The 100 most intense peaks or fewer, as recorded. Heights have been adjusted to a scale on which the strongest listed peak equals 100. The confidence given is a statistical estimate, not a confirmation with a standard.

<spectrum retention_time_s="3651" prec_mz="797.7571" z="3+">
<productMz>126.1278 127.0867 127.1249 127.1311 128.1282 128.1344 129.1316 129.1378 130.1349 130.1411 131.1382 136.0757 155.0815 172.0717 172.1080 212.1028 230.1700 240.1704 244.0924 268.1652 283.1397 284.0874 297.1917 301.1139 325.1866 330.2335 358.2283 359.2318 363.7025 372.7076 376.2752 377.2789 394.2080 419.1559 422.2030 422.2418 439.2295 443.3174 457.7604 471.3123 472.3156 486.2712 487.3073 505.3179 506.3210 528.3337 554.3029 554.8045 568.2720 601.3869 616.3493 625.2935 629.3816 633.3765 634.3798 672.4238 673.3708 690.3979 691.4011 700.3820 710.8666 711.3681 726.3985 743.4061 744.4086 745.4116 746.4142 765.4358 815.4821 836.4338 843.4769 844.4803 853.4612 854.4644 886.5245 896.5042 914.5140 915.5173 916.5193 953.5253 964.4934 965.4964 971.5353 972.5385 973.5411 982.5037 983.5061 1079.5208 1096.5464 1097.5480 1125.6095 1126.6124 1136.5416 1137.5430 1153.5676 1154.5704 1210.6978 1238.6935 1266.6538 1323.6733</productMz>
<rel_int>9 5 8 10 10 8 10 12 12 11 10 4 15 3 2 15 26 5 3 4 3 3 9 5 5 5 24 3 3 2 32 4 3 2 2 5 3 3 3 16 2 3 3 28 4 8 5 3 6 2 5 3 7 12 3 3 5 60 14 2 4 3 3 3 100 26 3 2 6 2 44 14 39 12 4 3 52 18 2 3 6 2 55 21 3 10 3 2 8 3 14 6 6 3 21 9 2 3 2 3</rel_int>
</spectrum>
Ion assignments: 376.2752 (y(1)+ +K(tmt)), 505.3179 (y(2)+ +E), 633.3765 (y(3)+ +Q), 690.3979 (y(4)+ +G), 853.4612 (y(5)+ +Y), 982.5037 (y(6)+ +E), 1096.5464 (y(7)+ +N), 1153.5676 (y(8)+ +G), 1266.6538 (y(9)+ +L), 1323.6733 (y(10)+ +G), 710.8666 (y(11)++ +P), 358.2283 (b(1)+ +(tmt)-Q), 471.3123 (b(2)+ +I), 528.3337 (b(3)+ +G), 629.3816 (b(4)+ +T), 744.4086 (b(5)+ +D), 843.4769 (b(6)+ +V), 914.5140 (b(7)+ +A), 971.5353 (b(8)+ +G), 1125.6095 (b(10)+ +PG), 1238.6935 (b(11)+ +L), 487.3073 (y(2)-H2O+), 616.3493 (y(3)-NH3+), 673.3708 (y(4)-NH3+), 836.4338 (y(5)-NH3+), 964.4934 (y(6)-H2O+), 1079.5208 (y(7)-NH3+), 1136.5416 (y(8)-NH3+), 726.3985 (b(5)-H2O+), 896.5042 (b(7)-H2O+), 953.5253 (b(8)-H2O+), 330.2335 (a(1)+), 443.3174 (a(2)+), 601.3869 (a(4)+), 815.4821 (a(6)+), 886.5245 (a(7)+), 1210.6978 (a(11)+), 127.0867 (internal GP-CO), 155.0815 (internal GP), 172.0717 (internal GN), 212.1028 (internal GPG), 244.0924 (internal NE), 268.1652 (internal PGL), 283.1397 (internal AGPG), 301.1139 (internal GNE), 325.1866 (internal VAGP), 439.2295 (internal PGLGN), 568.2720 (internal PGLGNE), 136.0757 (imm Y), 230.1700 (intact tag), 126.1278 (reporter), 127.1249 (reporter), 127.1311 (reporter), 128.1282 (reporter), 128.1344 (reporter), 129.1316 (reporter), 129.1378 (reporter), 130.1349 (reporter), 130.1411 (reporter), 131.1382 (reporter), 359.2318 (b(1)+ 13C), 377.2789 (y(1)+ 13C), 472.3156 (b(2)+ 13C), 506.3210 (y(2)+ 13C), 634.3798 (y(3)+ 13C), 691.4011 (y(4)+ 13C), 711.3681 (y(11)++ 13C), 745.4116 (b(5)+ 13C), 746.4142 (b(5)+ 13C2), 844.4803 (b(6)+ 13C), 854.4644 (y(5)+ 13C), 915.5173 (b(7)+ 13C), 916.5193 (b(7)+ 13C2), 965.4964 (y(6)-H2O+ 13C), 972.5385 (b(8)+ 13C), 973.5411 (b(8)+ 13C2), 983.5061 (y(6)+ 13C), 1097.5480 (y(7)+ 13C), 1126.6124 (b(10)+ 13C), 1137.5430 (y(8)-NH3+ 13C), 1154.5704 (y(8)+ 13C)
Call: (tmt)-QIGTDVAGPGLGNEYGQEK(tmt)
Confidence: 0.99
Mods: a TMT 6/10/11-plex tag on the N-terminus and a TMT 6/10/11-plex tag on K19; Precursor mass error: +0.5 ppm; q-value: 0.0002; Source protein: Innexin inx3 (Inx3, Q9VAS7); Location: 90-108; Species: Drosophila melanogaster

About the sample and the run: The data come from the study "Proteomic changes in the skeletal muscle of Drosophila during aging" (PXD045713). Species of origin: Drosophila melanogaster. Protein cleavage by trypsin. Mass spectrometer: Orbitrap Fusion. Fragmentation method: HCD.